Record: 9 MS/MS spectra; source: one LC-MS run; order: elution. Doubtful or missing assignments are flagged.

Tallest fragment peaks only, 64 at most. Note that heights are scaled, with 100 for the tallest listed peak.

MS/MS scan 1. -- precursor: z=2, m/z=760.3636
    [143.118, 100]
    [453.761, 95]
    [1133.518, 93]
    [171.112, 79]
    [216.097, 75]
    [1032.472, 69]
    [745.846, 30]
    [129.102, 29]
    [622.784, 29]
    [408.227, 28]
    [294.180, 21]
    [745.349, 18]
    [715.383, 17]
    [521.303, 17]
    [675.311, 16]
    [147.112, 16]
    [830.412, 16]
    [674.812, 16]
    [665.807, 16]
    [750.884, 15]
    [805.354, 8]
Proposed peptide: GLSQTSDDGHLNFK at M+1
How sure: firm
Runners-up: nothing close
Molecular formula: C64H99N19O24 | Bond coverage: 9 of 13 | Neutral mass: 1518.713 Da (M+1 peak) | Residues whose order the peaks leave open: G1-L2, S3-Q4, S6-D7, G9-H10
Peak assignments: y1 147.11, y2 294.18, y3 408.23, y4 521.30, y6 715.38, y7 830.41, y9 1032.47, y10 1133.52, y12^2 674.81, b2 171.11, y1-H2O 129.10, y11-NH3^2 622.78, y12-H2O^2 665.81, a2 143.12, internal SQ 216.10, y12^2 iso1 675.31

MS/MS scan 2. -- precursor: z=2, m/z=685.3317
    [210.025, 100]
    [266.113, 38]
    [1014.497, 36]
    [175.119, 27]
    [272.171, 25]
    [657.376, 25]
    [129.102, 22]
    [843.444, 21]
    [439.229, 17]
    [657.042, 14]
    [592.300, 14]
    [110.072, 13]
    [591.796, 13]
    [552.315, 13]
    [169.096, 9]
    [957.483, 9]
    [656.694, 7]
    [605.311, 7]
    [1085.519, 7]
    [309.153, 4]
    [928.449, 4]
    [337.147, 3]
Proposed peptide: EGPAGNYQITYR at M+1
How sure: good
Runners-up: EGPAGNYQLTYR at M+1, speculative
Molecular formula: C60H89N17O20 | Bond coverage: 8 of 11 | Neutral mass: 1368.649 Da (M+1 peak) | Residues whose order the peaks leave open: E1-G2, Y7-Q8, T10-Y11
Peak assignments, assuming the first: y1 175.12, y3 439.23, y4 552.32, y6 843.44, y7 957.48, y8 1014.50, y9 1085.52, y10^2 591.80, b3-H2O 266.11, b4-H2O 337.15, internal PA 169.10, y10^2 iso1 592.30

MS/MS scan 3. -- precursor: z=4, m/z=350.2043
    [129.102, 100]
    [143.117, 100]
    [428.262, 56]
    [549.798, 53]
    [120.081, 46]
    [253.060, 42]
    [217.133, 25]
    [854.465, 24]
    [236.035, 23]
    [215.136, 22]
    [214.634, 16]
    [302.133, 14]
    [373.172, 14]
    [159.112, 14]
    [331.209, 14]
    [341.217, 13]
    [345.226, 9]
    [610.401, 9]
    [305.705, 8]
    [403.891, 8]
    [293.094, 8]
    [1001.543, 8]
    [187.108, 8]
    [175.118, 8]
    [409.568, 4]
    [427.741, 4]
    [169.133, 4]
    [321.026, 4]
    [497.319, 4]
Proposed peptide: GLKPFDELRPPK at M+1
How sure: tentative
Runners-up: GLKPFEDLRPPK at M+1, tentative
Neutral mass: 1396.788 Da (M+1 peak)
Peak assignments, assuming the first: y3 341.22, y4 497.32, y5 610.40, y5^2 305.71, y7 854.47, y7^2 427.74, y8 1001.54, y9^2 549.80, y10^3 409.57, y1-H2O 129.10, a2 143.12, imm F 120.08

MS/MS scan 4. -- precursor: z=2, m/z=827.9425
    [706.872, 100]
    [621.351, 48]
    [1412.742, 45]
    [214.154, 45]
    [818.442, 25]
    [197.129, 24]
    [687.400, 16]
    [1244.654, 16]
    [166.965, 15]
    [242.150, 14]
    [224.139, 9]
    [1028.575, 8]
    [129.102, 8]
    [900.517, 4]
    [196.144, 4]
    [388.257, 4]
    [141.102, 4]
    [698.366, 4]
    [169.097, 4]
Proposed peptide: QLPASEQNVAEVAGLK at M+1
How sure: good
Runners-up: nothing close
Molecular formula: C71H120N20O25 | Bond coverage: 6 of 15 | Neutral mass: 1653.870 Da (M+1 peak) | Residues whose order the peaks leave open: Q1-L2, P3-A4, S5-E6, N8-V9, A10-V12, A13-K16
Peak assignments: y4 388.26, y7 687.40, y9 900.52, y10 1028.58, y12 1244.65, y14 1412.74, y14^2 706.87, b2 242.15, y1-H2O 129.10, y14-NH3^2 698.37, b2-H2O 224.14, a2 214.15, precursor-H2O^2 818.44, internal PA-CO 141.10, internal PA 169.10

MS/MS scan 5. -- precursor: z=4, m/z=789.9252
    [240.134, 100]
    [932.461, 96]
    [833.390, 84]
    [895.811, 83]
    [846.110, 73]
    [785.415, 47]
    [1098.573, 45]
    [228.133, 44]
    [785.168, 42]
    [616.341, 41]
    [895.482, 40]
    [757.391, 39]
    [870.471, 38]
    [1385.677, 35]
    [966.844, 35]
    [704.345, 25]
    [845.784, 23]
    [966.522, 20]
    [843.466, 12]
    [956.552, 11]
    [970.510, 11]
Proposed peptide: EKNVFLQLNADKIAGKPENIVENMINGR at M+2
How sure: good
Runners-up: nothing close
Molecular formula: C137H228N40O43S | Bond coverage: 7 of 27 | Neutral mass: 3155.672 Da (M+2 peak) | Residues whose order the peaks leave open: E1-K2, N3-V4, F5-G15, P17-I20, N23-R28
Peak assignments: y6 704.35, y7 833.39, y8 932.46, y12 1385.68, y13^2 757.39, y24^3 895.48, y26^3 966.52, b2-H2O 240.13, precursor-NH3^4 785.17, internal LN 228.13, precursor-NH3^4 iso1 785.42, y24^3 iso1 895.81

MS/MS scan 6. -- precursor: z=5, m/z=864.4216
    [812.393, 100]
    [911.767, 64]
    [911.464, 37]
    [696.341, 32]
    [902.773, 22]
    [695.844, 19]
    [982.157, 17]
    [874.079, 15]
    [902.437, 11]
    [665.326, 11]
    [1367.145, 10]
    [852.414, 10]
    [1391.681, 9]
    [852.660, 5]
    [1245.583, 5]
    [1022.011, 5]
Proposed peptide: FC(+57.02)DTTFKETGVKPQIIVC(+57.02)DHADGLPLQGNYVFEDFVR at M+2
How sure: tentative
Runners-up: nothing close
Neutral mass: 4317.072 Da (M+2 peak)
Peak assignments: y5 665.33, y6 812.39, y7 911.46, y10 1245.58, b23^3 874.08, b24^2 1367.15, b24^3 911.77

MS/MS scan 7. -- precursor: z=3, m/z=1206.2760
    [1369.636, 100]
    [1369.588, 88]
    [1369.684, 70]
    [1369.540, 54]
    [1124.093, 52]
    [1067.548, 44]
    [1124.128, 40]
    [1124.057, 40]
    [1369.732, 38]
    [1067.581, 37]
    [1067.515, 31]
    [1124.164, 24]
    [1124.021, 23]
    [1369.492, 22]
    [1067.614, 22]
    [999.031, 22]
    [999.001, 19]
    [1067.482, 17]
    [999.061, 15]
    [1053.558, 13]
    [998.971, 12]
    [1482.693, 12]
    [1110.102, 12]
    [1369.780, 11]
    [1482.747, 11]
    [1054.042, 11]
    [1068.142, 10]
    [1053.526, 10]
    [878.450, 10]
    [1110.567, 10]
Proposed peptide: HRPVGLGIMGFQDALYLQHIPYGSDAAVEFADK at M+1
How sure: tentative
Runners-up: nothing close
Neutral mass: 3615.806 Da (M+1 peak)
Peak assignments: y13 1369.64, y14 1482.69, b16^2 878.45, b18^2 999.03, b19^2 1067.55, b20^2 1124.09

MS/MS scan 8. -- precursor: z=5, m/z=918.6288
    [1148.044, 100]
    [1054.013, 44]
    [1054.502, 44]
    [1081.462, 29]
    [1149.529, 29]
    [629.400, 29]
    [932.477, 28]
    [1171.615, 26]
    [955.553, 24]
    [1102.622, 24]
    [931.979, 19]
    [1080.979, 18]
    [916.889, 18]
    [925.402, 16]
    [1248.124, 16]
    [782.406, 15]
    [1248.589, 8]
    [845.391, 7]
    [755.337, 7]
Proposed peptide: QAFEEAIHTHAYQYC(+57.02)IESLGMDEGEIFNMYHEIPSVAKK at M+3
How sure: tentative
Runners-up: nothing close
Neutral mass: 4588.108 Da (M+3 peak)
Peak assignments: y6 629.40, y13^2 782.41, y16^2 931.98, y18^2 1054.01, y20^2 1148.04, b14^2 845.39, b15^2 925.40, b13-NH3^2 755.34, b15-NH3^2 916.89, b18-H2O^2 1080.98, b18-NH3^2 1081.46, y16^2 iso1 932.48

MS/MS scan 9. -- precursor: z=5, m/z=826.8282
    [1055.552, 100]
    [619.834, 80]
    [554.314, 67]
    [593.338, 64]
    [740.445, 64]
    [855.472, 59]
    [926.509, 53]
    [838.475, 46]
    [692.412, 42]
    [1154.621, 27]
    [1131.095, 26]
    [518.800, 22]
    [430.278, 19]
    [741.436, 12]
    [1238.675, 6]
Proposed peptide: RKGIDAVPQAAMPMFTRPQSTFLGSASQVEAYVYALAR at M+2
How sure: good
Runners-up: nothing close
Molecular formula: C184H291N51O53S2 | Bond coverage: 11 of 37 | Neutral mass: 4129.105 Da (M+2 peak) | Residues whose order the peaks leave open: R1-V7, P8-A10, P13-Q28, A35-R38
Peak assignments: y4 430.28, y5 593.34, y6 692.41, y7 855.47, y8 926.51, y9 1055.55, y10 1154.62, b7 740.45, b10^2 518.80, b11^2 554.31, b12 1238.68, b12^2 619.83

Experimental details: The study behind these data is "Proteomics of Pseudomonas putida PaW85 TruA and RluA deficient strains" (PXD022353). Taxonomy: Pseudomonas putida KT2440. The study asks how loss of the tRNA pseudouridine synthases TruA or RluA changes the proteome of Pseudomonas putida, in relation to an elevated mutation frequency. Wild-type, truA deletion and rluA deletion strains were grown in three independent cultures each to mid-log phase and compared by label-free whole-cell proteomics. The enzyme used for digestion was trypsin. The instrument in this experiment was LTQ Orbitrap XL.